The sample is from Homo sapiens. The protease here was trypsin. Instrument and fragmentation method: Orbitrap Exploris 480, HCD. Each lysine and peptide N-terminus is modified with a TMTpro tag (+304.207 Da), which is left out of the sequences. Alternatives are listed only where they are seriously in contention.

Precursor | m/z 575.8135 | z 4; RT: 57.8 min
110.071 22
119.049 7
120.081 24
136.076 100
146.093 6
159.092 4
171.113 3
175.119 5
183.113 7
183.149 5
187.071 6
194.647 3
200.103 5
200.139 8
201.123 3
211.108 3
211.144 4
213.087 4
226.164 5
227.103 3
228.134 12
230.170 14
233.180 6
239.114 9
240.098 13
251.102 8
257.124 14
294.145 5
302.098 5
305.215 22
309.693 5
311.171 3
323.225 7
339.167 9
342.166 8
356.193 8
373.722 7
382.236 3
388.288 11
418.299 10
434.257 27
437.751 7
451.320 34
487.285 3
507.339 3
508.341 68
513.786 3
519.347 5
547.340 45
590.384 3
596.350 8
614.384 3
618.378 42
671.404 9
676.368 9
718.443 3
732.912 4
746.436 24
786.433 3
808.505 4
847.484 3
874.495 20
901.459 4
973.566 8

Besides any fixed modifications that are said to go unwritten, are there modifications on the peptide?
No, nothing to report.

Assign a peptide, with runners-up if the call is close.
ELAQQVQQVADDYGK, secure, 99%

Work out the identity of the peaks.
136.076 [immonium Y], 171.113 [internal VA], 187.071 [internal AD], 200.103 [internal AQ], 200.139 [internal QV-CO], 226.164 [y1++], 228.134 [internal QV], 257.124 [internal QQ], 302.098 [internal ADD], 305.215 [whole tag], 356.193 [internal QQV], 434.257 [b1+], 451.320 [y1+], 508.341 [y2+], 519.347 [a2+], 547.340 [b2+], 590.384 [a3+], 618.378 [b3+], 671.404 [y3+], 718.443 [a4+], 746.436 [b4+], 786.433 [y4+], 874.495 [b5+], 901.459 [y5+], 973.566 [b6+]

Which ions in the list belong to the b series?
b1, b2, b3, b4, b5 and b6.